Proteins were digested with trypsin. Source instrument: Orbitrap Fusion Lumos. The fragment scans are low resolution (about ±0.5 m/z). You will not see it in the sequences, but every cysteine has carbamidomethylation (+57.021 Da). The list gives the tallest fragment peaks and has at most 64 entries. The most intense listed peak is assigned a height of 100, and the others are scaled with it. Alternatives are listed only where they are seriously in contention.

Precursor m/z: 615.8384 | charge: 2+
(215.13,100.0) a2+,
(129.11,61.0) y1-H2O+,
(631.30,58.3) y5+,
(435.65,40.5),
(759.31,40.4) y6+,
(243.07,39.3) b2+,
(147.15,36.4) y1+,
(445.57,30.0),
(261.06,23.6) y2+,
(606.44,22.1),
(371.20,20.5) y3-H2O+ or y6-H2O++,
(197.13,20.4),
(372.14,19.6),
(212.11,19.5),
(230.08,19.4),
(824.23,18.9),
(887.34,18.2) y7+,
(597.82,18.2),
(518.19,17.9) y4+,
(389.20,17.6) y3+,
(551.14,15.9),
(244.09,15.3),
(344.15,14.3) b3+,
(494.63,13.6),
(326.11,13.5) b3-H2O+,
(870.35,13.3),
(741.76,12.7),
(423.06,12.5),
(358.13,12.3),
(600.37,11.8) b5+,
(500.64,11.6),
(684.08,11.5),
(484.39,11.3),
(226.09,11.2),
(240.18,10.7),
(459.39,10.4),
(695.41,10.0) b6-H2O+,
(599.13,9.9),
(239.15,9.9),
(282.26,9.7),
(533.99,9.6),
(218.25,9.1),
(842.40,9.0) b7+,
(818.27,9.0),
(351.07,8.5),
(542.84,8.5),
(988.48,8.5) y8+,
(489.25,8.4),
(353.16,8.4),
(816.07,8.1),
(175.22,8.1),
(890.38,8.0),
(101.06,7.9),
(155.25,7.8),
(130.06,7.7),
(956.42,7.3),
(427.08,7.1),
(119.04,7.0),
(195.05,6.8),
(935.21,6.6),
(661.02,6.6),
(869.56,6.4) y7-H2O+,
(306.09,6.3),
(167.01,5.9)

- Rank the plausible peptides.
  - ELTQKLEQNK (very strong)

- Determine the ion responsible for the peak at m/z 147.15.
  The ion y1+ accounts for m/z 147.15: the last residue (K), charge 1+.

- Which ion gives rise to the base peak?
  The peak at m/z 215.13 is the ion a2+, which here means the first 2 residues (EL), charge 1+, minus CO.